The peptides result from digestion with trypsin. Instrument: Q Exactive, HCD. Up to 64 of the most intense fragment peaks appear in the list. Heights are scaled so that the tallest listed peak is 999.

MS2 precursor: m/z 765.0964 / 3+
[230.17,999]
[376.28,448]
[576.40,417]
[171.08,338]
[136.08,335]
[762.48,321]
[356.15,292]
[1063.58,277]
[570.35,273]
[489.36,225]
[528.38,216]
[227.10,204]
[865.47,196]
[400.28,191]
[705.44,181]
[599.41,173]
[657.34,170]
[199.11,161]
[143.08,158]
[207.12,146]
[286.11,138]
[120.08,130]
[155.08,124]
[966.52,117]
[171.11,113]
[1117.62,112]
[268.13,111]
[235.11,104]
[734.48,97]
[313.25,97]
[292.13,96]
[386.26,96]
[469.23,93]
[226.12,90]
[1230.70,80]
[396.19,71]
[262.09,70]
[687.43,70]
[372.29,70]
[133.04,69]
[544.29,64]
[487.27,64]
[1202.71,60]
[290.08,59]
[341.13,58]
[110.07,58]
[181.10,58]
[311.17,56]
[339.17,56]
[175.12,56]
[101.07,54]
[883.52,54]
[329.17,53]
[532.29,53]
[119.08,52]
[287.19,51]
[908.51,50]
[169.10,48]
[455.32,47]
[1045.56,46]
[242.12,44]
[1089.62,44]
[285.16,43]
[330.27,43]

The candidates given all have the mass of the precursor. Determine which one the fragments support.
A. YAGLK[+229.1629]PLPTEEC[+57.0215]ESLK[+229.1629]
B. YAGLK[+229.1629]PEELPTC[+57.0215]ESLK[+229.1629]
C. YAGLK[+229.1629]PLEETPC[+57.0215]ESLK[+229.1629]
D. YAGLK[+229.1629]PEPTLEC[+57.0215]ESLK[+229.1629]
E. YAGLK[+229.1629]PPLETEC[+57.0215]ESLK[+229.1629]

Which one? B, YAGLK[+229.1629]PEELPTC[+57.0215]ESLK[+229.1629]. Matching the b and y ions to the spectrum gives 8 for A, 13 for B, 11 for C, 8 for D and 8 for E.

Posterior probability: 0.99
Labelled peaks: Imm-C(cam) at 133.04; Imm-Y at 136.08; a2 at 207.12; intact tag at 230.17; b2 at 235.11; b3 at 292.13; internal PEE at 356.15; y1 at 376.28; internal PEEL at 469.23; y2 at 489.36; internal GLK[+229.1629] at 528.38; y7 2+ at 532.29; y3 at 576.40; internal AGLK[+229.1629] at 599.41; y4-H2O at 687.43; y4 at 705.44; a5 at 734.48; b5 at 762.48; y5 at 865.47; y6 at 966.52; y7-H2O at 1045.56; y7 at 1063.58; a8 at 1089.62; b8 at 1117.62; a9 at 1202.71; b9 at 1230.70